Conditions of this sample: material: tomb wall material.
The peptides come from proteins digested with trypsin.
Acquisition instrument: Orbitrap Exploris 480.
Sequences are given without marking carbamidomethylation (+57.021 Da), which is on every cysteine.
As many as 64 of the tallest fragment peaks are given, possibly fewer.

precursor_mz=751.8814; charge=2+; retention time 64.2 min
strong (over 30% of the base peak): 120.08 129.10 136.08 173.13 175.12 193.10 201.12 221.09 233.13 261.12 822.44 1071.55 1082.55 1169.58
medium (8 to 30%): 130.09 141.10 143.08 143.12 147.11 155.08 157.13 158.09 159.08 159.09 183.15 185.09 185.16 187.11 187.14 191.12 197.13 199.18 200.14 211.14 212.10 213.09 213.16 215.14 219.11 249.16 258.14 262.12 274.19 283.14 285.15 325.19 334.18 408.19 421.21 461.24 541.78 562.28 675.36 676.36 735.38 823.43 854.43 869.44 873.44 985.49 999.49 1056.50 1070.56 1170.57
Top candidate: no confident match
Precursor neutral mass: 1501.748 Da